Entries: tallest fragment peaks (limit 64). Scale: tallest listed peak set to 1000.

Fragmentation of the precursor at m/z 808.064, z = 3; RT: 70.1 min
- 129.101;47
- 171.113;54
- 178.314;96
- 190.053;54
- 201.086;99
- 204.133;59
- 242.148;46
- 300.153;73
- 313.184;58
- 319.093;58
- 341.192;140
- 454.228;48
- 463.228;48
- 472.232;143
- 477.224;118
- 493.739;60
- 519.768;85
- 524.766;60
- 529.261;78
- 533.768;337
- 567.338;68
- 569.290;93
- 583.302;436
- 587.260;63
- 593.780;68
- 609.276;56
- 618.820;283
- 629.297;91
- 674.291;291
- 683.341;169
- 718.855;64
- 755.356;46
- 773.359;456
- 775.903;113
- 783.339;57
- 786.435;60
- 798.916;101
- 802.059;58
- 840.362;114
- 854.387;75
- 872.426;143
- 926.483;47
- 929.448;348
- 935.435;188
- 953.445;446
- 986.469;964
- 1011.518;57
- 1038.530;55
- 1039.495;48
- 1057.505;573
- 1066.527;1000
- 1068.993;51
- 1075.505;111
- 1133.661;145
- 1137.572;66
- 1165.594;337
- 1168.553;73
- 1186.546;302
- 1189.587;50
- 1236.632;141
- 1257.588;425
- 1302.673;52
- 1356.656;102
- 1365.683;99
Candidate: VWDHASGSLLVAEAGGVVSDMHGK
Certainty: 0.65
Lower-ranked matches: VWDHASGSILVAEAGGVVSDMHGK 0.30
Leucine and isoleucine cannot be told apart here.
Observed mass: 2421.170 Da
Matched peaks (best match): y1-H2O at 129.10, int. VA at 171.11, int. AE at 201.09, y2 at 204.13, int. VAE at 300.15, int. GGVV at 313.18, y3 at 341.19, y4 at 472.23, b9 2+ at 477.22, y10 2+ at 493.74, b10-H2O 2+ at 524.77, y11 2+ at 529.26, b10 2+ at 533.77, b11 2+ at 583.30, y5 at 587.26, y12 2+ at 593.78, b5 at 609.28, b12 2+ at 618.82, y13 2+ at 629.30, y6 at 674.29, b13 2+ at 683.34, b14 2+ at 718.86, y7 at 773.36, prec-H2O 3+ at 802.06, b8 at 840.36, y8 at 872.43, y9 at 929.45, b9-H2O at 935.44, b9 at 953.45, y10 at 986.47, a10 at 1038.53, y11-H2O at 1039.50, y11 at 1057.51, b10 at 1066.53, b11 at 1165.59, y12 at 1186.55, b12 at 1236.63, y13 at 1257.59, y14 at 1356.66, b13 at 1365.68

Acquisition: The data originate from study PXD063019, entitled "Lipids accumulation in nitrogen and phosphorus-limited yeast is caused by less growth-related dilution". Organisms in this study: Yarrowia lipolytica and Rhodotorula toruloides. For digestion, trypsin was used. The peptide ions were fragmented by HCD.